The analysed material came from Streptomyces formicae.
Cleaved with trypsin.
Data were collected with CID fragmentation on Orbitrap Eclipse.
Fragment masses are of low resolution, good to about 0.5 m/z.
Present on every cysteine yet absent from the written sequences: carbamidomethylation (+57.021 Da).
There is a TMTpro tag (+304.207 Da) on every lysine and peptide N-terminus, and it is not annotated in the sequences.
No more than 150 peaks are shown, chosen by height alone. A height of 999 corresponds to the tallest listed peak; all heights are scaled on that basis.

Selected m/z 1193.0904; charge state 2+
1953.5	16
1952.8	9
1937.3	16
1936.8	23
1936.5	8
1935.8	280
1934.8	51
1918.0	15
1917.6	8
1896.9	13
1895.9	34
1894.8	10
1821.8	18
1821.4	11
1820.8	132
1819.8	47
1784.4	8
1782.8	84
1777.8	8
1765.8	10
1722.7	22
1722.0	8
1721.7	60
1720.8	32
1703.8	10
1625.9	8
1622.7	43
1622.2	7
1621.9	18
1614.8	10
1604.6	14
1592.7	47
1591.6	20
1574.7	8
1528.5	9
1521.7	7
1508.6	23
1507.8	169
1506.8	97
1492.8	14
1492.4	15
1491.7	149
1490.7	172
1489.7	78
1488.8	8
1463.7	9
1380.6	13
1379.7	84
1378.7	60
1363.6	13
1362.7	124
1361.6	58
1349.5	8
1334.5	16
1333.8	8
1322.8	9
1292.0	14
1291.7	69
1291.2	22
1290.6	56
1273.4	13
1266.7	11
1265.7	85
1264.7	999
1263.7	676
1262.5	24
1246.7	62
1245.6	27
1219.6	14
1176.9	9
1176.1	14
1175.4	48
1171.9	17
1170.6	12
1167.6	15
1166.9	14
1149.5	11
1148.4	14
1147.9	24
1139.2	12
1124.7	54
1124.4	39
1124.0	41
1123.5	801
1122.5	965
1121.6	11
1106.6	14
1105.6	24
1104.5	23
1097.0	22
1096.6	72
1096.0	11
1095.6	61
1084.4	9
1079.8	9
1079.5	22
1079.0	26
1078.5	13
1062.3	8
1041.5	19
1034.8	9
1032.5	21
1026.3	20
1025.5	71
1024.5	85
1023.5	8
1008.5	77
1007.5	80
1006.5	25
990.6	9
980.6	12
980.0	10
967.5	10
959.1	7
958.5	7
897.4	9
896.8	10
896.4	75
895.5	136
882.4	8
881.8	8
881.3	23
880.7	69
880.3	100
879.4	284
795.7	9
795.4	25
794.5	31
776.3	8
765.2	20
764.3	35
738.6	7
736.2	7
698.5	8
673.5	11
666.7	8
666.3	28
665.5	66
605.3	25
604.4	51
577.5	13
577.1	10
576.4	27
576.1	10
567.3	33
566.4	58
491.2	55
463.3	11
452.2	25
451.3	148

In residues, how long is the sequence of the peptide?
Its length is 16 residues.

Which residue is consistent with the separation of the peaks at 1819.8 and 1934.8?
The separation is 115.0, consistent with aspartate (D) at residue mass 115.0.

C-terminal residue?
Lysine (K).

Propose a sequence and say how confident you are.
GEICDQDPAAETEVDK [0.99]

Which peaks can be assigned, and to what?
1122.5 is b7; 1123.5 is b7 M+1; 1263.7 is y9; 879.4 is b5; 1490.7 is b11; 1491.7 is b11 M+1; 451.3 is y1; 895.5 is y5; 880.3 is b5 M+1; 1506.8 is y11; 1024.5 is y6; 1489.7 is y11-NH3; 896.4 is y5 M+1; 665.5 is y3; 1246.7 is y9-NH3; 1095.6 is y7; 1378.7 is y10; 1361.6 is b10; 566.4 is y2; 1290.6 is b9; 491.2 is b2; 604.4 is b3; 1934.8 is b15; 1819.8 is b14; 764.3 is b4; 1720.8 is b13; 794.5 is y4; 666.3 is y3 M+1; 1245.6 is y9-H2O; 576.4 is a3; 605.3 is b3 M+1; 452.2 is y1 M+1; 1006.5 is y6-H2O; 1105.6 is b7-NH3; 1104.5 is b7-H2O; 1591.6 is b12; 765.2 is b4 M+1; 1106.6 is b7-NH3 M+1

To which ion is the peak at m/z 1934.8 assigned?
At m/z 1934.8: b15, corresponding to the first 15 residues (GEICDQDPAAETEVD), charge 1+.